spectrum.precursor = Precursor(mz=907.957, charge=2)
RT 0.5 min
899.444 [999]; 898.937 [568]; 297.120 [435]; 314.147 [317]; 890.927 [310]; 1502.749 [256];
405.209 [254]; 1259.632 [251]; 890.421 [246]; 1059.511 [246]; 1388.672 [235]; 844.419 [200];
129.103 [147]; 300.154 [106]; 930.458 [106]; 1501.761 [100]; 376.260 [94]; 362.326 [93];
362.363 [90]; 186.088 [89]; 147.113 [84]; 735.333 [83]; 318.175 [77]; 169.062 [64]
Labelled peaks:
147.113 → y1 +K
318.175 → y3 +GN
405.209 → y4 +S
1059.511 → y9
1259.632 → y11 +SL
1388.672 → y12 +E
1501.761 → y13 +L
186.088 → b2 +QG
314.147 → b3 +Q
129.103 → y1-H2O
169.062 → b2-NH3
297.120 → b3-NH3
898.937 → p-H2O²⁺
899.444 → p-NH3²⁺
Top candidate: QGQLESLEYINLSGNK and a sodium ion in place of a proton (+21.982 Da), position not fixed by the fragments
How sure: 0.90
From protein: Leucine-rich repeat-containing protein (DDB_G0293920, Q54B43); Protein's organism: Dictyostelium discoideum; Neutral mass: 1813.899 Da

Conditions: Sample origin: Dictyostelium discoideum. Peptides were generated by digestion with trypsin. Setup: Q Exactive, HCD.